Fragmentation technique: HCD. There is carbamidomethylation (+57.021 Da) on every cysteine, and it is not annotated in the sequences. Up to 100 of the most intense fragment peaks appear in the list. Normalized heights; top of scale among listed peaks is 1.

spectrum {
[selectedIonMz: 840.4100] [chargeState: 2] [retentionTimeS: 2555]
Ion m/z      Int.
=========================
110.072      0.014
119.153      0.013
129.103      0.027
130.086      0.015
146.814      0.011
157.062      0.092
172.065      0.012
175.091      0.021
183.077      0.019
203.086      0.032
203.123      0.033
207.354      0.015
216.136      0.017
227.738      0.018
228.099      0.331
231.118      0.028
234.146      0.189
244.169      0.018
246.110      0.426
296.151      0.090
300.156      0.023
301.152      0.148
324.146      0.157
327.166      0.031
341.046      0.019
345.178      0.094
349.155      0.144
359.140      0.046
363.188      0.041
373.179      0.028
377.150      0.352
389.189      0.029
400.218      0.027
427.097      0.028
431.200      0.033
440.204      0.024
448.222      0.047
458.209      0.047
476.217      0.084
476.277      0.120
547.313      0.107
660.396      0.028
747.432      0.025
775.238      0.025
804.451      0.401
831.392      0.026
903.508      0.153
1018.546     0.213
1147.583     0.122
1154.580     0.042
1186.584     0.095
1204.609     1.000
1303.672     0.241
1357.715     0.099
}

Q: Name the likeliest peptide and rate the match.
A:
  SSAMVGEDVGSLALESK | fairly confident

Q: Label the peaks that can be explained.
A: 1204.61 -> y12, 246.11 -> b3, 804.45 -> y8, 377.15 -> b4, 228.10 -> b3-H2O, 1303.67 -> y13, 1018.55 -> y10, 234.15 -> y2, 903.51 -> y9, 349.16 -> a4, 1147.58 -> y11, 476.28 -> y4, 547.31 -> y5, 1186.58 -> y12-H2O, 345.18 -> y3-H2O, 157.06 -> b2-H2O, 476.22 -> b5, 458.21 -> b5-H2O, 448.22 -> a5, 359.14 -> b4-H2O, 363.19 -> y3, 203.12 -> internal-MV-CO, 203.09 -> internal-AM, 389.19 -> internal-SAMV, 660.40 -> y6, 231.12 -> internal-MV, 129.10 -> y1-H2O, 747.43 -> y7, 175.09 -> internal-AM-CO, 216.14 -> y2-H2O, 130.09 -> y1-NH3

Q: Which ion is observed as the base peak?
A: m/z 1204.609 is identified as y12, representing the last 12 residues (GEDVGSLALESK), charge 1+.

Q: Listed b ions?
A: b3, b4 and b5.